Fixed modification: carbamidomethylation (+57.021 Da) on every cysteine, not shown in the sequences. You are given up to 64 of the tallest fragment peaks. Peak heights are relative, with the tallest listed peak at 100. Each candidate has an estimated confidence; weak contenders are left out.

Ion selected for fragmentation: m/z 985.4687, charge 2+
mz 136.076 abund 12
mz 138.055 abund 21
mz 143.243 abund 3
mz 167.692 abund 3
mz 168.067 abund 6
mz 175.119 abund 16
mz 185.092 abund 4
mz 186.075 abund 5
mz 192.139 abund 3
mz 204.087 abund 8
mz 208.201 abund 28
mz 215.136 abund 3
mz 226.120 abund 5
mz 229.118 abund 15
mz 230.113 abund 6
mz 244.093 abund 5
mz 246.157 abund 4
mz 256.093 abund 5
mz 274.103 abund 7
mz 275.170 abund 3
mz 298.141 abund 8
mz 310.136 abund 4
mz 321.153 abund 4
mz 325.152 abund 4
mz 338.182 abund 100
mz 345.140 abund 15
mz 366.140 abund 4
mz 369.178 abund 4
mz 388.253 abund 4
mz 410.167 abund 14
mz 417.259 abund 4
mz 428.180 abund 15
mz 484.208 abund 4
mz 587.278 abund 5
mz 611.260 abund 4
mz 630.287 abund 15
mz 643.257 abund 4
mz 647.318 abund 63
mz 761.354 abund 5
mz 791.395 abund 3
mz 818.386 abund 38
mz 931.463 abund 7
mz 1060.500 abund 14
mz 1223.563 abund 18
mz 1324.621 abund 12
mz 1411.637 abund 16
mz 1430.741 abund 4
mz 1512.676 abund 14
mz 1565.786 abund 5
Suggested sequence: IDSAATSTYEIGNPPDYR
Estimated probability: 0.99
Modifications: none | Precursor error: +8.3 ppm | Intensity explained: 69% | Backbone bonds with an ion: 12 of 17 | Precursor neutral mass: 1968.923 Da
Fragment annotation:
m/z 175.119: y1
m/z 338.182: y2
m/z 647.318: y5
m/z 761.354: y6
m/z 818.386: y7
m/z 931.463: y8
m/z 1060.500: y9
m/z 1223.563: y10
m/z 1324.621: y11
m/z 1411.637: y12
m/z 1512.676: y13
m/z 229.118: b2
m/z 321.153: y2-NH3
m/z 630.287: y5-NH3
m/z 298.141: b3-H2O
m/z 369.178: b4-H2O
m/z 230.113: int SAA
m/z 256.093: int DSA-H2O
m/z 274.103: int DSA
m/z 345.140: int DSAA
m/z 136.076: Y immonium

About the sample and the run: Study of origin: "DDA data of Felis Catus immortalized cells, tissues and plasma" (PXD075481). Species of origin: Felis catus. Sample conditions: material: brain tissue; health: healthy. The protein sample was treated with trypsin for digestion. The fragmentation method was HCD, and the measurements were made on Q Exactive HF.